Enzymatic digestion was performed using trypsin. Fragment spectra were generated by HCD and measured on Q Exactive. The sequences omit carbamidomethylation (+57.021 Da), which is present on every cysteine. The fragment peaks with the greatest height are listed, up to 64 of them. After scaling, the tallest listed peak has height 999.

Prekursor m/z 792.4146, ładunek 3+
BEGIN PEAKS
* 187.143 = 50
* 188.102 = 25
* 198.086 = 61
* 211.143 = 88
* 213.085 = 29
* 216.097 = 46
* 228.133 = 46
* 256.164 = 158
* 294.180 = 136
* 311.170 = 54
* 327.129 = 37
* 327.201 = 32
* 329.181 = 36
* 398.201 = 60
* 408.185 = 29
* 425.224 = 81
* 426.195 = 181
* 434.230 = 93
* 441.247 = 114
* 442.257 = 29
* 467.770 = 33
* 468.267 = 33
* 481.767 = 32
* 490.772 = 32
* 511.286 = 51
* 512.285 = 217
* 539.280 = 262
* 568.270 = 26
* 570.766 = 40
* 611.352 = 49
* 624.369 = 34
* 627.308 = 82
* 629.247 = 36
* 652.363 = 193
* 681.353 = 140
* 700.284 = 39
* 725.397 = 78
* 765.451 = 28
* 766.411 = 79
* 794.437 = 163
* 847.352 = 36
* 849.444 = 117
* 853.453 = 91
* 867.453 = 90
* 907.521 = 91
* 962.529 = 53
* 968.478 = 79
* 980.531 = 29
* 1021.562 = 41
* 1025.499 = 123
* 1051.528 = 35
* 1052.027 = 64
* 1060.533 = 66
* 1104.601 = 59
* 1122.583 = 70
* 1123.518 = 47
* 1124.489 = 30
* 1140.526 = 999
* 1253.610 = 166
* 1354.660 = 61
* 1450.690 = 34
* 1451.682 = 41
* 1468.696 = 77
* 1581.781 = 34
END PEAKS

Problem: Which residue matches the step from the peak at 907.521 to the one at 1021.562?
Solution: Subtraction gives 114.041, which matches the residue mass of asparagine (N) (114.043).

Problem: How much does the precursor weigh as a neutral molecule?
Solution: 2374.222 Da, i.e. (m/z − 1.00728) × 3.

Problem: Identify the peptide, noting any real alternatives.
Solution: {"AALPDGGVIINTLN[Deamidated]GDQNVAFFK": 0.99}

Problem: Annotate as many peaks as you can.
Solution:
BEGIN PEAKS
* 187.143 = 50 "unassigned"
* 188.102 = 25 "internal-NT-CO"
* 198.086 = 61 "internal-NT-H2O"
* 211.143 = 88 "internal-LP"
* 213.085 = 29 "internal-PD"
* 216.097 = 46 "internal-NT"
* 228.133 = 46 "internal-IN"
* 256.164 = 158 "b3"
* 294.180 = 136 "y2"
* 311.170 = 54 "internal-INT-H2O"
* 327.129 = 37 "internal-PDGG"
* 327.201 = 32 "internal-GGVI"
* 329.181 = 36 "internal-INT"
* 398.201 = 60 "unassigned"
* 408.185 = 29 "unassigned"
* 425.224 = 81 "unassigned"
* 426.195 = 181 "internal-PDGGV"
* 434.230 = 93 "unassigned"
* 441.247 = 114 "y3"
* 442.257 = 29 "unassigned"
* 467.770 = 33 "unassigned"
* 468.267 = 33 "unassigned"
* 481.767 = 32 "unassigned"
* 490.772 = 32 "unassigned"
* 511.286 = 51 "unassigned"
* 512.285 = 217 "y4"
* 539.280 = 262 "internal-PDGGVI"
* 568.270 = 26 "unassigned"
* 570.766 = 40 "y10++"
* 611.352 = 49 "y5"
* 624.369 = 34 "unassigned"
* 627.308 = 82 "y11++"
* 629.247 = 36 "unassigned"
* 652.363 = 193 "unassigned"
* 681.353 = 140 "b8"
* 700.284 = 39 "unassigned"
* 725.397 = 78 "y6"
* 765.451 = 28 "unassigned"
* 766.411 = 79 "unassigned"
* 794.437 = 163 "b9"
* 847.352 = 36 "unassigned"
* 849.444 = 117 "unassigned"
* 853.453 = 91 "y7"
* 867.453 = 90 "unassigned"
* 907.521 = 91 "b10"
* 962.529 = 53 "unassigned"
* 968.478 = 79 "y8"
* 980.531 = 29 "unassigned"
* 1021.562 = 41 "b11"
* 1025.499 = 123 "y9"
* 1051.528 = 35 "y20-H2O++"
* 1052.027 = 64 "y20-NH3++"
* 1060.533 = 66 "y20++"
* 1104.601 = 59 "b12-H2O"
* 1122.583 = 70 "unassigned"
* 1123.518 = 47 "unassigned"
* 1124.489 = 30 "unassigned"
* 1140.526 = 999 "y10"
* 1253.610 = 166 "y11"
* 1354.660 = 61 "y12"
* 1450.690 = 34 "y13-H2O"
* 1451.682 = 41 "y13-NH3"
* 1468.696 = 77 "y13"
* 1581.781 = 34 "y14"
END PEAKS

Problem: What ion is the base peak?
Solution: You are looking at y10 at m/z 1140.526, which corresponds to the last 10 residues (NGDQNVAFFK), charge 1+.